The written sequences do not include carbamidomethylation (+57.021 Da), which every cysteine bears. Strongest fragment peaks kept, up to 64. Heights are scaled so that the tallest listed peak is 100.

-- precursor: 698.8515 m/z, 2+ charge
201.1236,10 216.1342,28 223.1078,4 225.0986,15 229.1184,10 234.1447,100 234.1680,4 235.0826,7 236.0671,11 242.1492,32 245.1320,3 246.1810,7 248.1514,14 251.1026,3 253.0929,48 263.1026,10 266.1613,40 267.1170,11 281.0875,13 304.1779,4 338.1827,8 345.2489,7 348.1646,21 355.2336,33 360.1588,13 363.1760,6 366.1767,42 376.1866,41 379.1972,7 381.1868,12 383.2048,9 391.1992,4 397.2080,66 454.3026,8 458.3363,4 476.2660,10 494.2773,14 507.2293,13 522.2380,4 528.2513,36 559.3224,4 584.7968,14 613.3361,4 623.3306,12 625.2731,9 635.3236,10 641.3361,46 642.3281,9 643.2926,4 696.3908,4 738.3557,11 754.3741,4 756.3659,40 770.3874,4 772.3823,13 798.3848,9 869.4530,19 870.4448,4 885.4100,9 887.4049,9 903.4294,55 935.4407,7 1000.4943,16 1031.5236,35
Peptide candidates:
1. IDHKFDLMYSK | firm, 99%
Backbone bonds with an ion: 8 of 10
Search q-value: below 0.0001
Neutral mass: 1395.688 Da
Residues the ladder does not order: I1-D2, S10-K11
Peak identities:
201.1236,10 [a2] 216.1342,28 [y2-H2O] 223.1078,4 [internal-YS-CO] 225.0986,15 [internal-DH-CO] 229.1184,10 [b2] 234.1447,100 [y2] 234.1680,4 [unassigned] 235.0826,7 [unassigned] 236.0671,11 [unassigned] 242.1492,32 [unassigned] 245.1320,3 [internal-LM] 246.1810,7 [unassigned] 248.1514,14 [unassigned] 251.1026,3 [internal-YS] 253.0929,48 [internal-DH] 263.1026,10 [internal-FD] 266.1613,40 [internal-HK] 267.1170,11 [unassigned] 281.0875,13 [unassigned] 304.1779,4 [unassigned] 338.1827,8 [a3] 345.2489,7 [unassigned] 348.1646,21 [b3-H2O] 355.2336,33 [unassigned] 360.1588,13 [internal-DLM] 363.1760,6 [unassigned] 366.1767,42 [b3] 376.1866,41 [internal-FDL] 379.1972,7 [y3-H2O] 381.1868,12 [internal-DHK] 383.2048,9 [unassigned] 391.1992,4 [internal-KFD] 397.2080,66 [y3] 454.3026,8 [unassigned] 458.3363,4 [unassigned] 476.2660,10 [b4-H2O] 494.2773,14 [b4] 507.2293,13 [internal-FDLM] 522.2380,4 [unassigned] 528.2513,36 [y4] 559.3224,4 [unassigned] 584.7968,14 [y9²⁺] 613.3361,4 [unassigned] 623.3306,12 [b5-H2O] 625.2731,9 [unassigned] 635.3236,10 [unassigned] 641.3361,46 [b5] 642.3281,9 [unassigned] 643.2926,4 [unassigned] 696.3908,4 [unassigned] 738.3557,11 [b6-H2O] 754.3741,4 [unassigned] 756.3659,40 [b6] 770.3874,4 [unassigned] 772.3823,13 [unassigned] 798.3848,9 [unassigned] 869.4530,19 [b7] 870.4448,4 [unassigned] 885.4100,9 [y7-H2O] 887.4049,9 [unassigned] 903.4294,55 [y7] 935.4407,7 [unassigned] 1000.4943,16 [b8] 1031.5236,35 [y8]

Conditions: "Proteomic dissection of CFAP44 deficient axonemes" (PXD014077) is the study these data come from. The biological material was derived from Leishmania mexicana MHOM/GT/2001/U1103. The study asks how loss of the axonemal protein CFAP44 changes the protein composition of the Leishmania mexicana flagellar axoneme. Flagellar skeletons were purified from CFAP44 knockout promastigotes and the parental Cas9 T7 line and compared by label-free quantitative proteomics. Promastigotes extracted with 1% octylglucoside, then 1M NaCl; flagellar skeletons purified by sucrose gradient centrifugation; FASP tryptic digestion; LC-MS/MS on Q Exactive; label-free quantitation (SINQ). The sample: strain: MHOM/GT/2001/U1103 Cas9 T7; material: flagellar skeletons (axonemes) of promastigotes; genotype: parental (Cas9 T7); extract: detergent- and salt-insoluble flagellar skeleton fraction. The sample was digested using trypsin. Peptides were fragmented with HCD and the spectra were recorded on Q Exactive.